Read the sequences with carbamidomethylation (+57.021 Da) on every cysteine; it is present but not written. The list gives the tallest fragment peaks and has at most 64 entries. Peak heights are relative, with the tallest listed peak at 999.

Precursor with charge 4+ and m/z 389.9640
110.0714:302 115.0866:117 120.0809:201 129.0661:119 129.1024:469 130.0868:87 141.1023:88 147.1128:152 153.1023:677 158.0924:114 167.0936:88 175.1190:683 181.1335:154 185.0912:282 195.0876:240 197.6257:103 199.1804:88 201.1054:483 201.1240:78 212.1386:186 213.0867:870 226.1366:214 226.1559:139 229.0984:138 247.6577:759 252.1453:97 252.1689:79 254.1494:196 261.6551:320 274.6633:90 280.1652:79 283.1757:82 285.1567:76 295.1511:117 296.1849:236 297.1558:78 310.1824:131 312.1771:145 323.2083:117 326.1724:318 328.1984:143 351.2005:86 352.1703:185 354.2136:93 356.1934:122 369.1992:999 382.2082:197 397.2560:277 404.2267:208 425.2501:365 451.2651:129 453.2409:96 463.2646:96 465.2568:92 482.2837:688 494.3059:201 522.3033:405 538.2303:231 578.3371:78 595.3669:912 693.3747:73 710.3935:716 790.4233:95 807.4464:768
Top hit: PKAGAPPMPDLLGHR (confidence 0.99)
Elemental formula: C69H113N21O18S | Monoisotopic mass: 1555.8293 Da | Precursor mass error: -1.6 ppm | Explained intensity: 68% | Cleavages seen: 12 of 14 | Neutral mass: 1555.827 Da
Assignments:
110.07 imm. H
129.07 internal-AG
158.09 y(1)-NH3
167.09 internal-GH-CO
175.12 y(1)
185.09 internal-PD-CO
195.09 internal-GH
201.11 internal-PM-CO
213.09 internal-PD
226.16 b(2)
229.10 internal-PM
261.66 b(6)++
280.17 b(3)-NH3
295.15 y(2)-NH3
297.16 internal-AGAP
310.18 b(7)++
312.18 y(2)
326.17 internal-PDL
328.20 internal-KAGA
352.17 y(3)-NH3
354.21 b(4)
369.20 y(3)
397.26 a(5)
404.23 y(7)++
425.25 b(5)
465.26 y(4)-NH3
482.28 y(4)
494.31 a(6)
522.30 b(6)
538.23 internal-PPMPD
578.34 y(5)-NH3
595.37 y(5)
710.39 y(6)
790.42 y(7)-NH3
807.45 y(7)

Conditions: Peptide fragmentation: HCD. Sample: chemically synthesised peptides.